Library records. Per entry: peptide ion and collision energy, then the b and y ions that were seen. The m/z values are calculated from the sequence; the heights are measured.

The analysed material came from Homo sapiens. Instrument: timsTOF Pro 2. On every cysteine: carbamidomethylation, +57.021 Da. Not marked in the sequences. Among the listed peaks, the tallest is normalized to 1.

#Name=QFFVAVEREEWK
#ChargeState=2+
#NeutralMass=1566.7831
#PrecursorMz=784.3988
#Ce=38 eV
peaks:
276.134 = 0.850 <b2+>
333.192 = 0.699 <y2+>
423.203 = 0.591 <b3+>
522.271 = 0.387 <b4+>
747.378 = 1.000 <y5+>
876.421 = 0.355 <y6+>
975.489 = 0.559 <y7+>
977.520 = 0.097 <b8+>
1145.595 = 0.280 <y9+>
1292.663 = 0.570 <y10+>
1439.732 = 0.419 <y11+>

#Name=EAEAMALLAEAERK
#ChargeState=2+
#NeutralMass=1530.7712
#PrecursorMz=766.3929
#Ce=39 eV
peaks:
330.130 = 0.400 <b3+>
401.167 = 0.776 <b4+>
503.294 = 0.368 <y4+>
532.207 = 0.200 <b5+>
603.244 = 0.648 <b6+>
632.336 = 0.184 <y5+>
703.373 = 0.816 <y6+>
716.328 = 0.592 <b7+>
816.457 = 0.344 <y7+>
829.412 = 0.432 <b8+>
929.541 = 0.528 <y8+>
1000.579 = 1.000 <y9+>
1029.492 = 0.376 <b10+>
1131.619 = 0.472 <y10+>
1202.656 = 0.224 <y11+>
1331.699 = 0.168 <y12+>

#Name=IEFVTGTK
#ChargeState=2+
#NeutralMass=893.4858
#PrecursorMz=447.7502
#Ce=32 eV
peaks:
248.160 = 0.417 <y2+>
305.182 = 0.722 <y3+>
406.230 = 0.852 <y4+>
505.298 = 0.556 <y5+>
652.366 = 1.000 <y6+>
781.409 = 0.352 <y7+>